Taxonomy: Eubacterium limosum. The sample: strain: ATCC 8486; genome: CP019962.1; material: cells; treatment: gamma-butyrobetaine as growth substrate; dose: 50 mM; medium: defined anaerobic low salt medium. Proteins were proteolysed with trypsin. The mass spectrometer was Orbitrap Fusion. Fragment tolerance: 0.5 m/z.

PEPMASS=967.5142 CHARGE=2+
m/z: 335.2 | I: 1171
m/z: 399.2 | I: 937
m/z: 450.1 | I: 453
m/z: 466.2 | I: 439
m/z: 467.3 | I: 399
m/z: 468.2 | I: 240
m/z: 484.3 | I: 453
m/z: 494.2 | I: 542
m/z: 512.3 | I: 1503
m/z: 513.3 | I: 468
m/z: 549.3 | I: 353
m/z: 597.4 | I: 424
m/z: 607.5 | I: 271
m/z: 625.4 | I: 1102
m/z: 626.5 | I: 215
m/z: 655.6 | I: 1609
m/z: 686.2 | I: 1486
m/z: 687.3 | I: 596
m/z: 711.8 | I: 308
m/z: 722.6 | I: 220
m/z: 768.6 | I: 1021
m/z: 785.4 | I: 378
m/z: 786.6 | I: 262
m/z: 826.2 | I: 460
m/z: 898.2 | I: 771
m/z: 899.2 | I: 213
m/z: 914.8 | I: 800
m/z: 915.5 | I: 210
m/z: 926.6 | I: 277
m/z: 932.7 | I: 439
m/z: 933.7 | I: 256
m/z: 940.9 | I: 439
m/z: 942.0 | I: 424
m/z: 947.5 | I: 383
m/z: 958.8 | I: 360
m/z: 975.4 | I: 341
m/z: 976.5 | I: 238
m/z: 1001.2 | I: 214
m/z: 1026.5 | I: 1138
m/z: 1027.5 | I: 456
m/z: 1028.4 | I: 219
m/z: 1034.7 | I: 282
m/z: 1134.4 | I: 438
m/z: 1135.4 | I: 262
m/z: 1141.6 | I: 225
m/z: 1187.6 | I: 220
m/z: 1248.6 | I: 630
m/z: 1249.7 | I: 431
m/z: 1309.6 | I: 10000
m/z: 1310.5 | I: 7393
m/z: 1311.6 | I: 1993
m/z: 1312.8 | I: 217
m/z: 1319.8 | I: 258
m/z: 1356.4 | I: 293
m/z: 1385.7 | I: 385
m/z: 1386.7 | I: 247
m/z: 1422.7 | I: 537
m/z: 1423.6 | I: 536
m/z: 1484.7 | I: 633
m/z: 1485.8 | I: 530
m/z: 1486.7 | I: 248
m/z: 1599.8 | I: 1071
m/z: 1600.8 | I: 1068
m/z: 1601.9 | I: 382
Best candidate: GIIDLIPADQLVHVDC(+57.02)R 0.99
Modifications: carbamidomethylation on C16; Theoretical neutral mass: 1933.0091 Da; Error: +2.4 ppm; Share of listed intensity explained: 76%; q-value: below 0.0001; From protein: Ion-translocating oxidoreductase complex subunit B (rnfB, A0AAC9QY06); Position in protein: 185-201; Protein's organism: Eubacterium limosum; Order not fixed by the main ion series: G1-D4, P7-A8, Q10-L11, C16-R17
Peak assignments: {"1309.6": "y11", "1310.5": "y11 isotope", "655.6": "y11²⁺", "512.3": "b5", "686.2": "y5", "335.2": "y2", "1026.5": "y8", "625.4": "b6", "1599.8": "b15", "1600.8": "b15 isotope", "768.6": "y13²⁺", "399.2": "b4", "1484.7": "b14", "1248.6": "b12", "687.3": "y5 isotope", "494.2": "b5-H2O", "1422.7": "y12", "1423.6": "y12 isotope", "1485.8": "b14 isotope", "513.3": "b5 isotope", "1027.5": "y8 isotope", "484.3": "a5", "450.1": "y3", "1249.7": "b12 isotope", "597.4": "a6", "1385.7": "b13", "785.4": "y6", "549.3": "y4", "711.8": "y12²⁺", "607.5": "b6-H2O", "1386.7": "b13 isotope", "1141.6": "y9", "626.5": "b6 isotope"}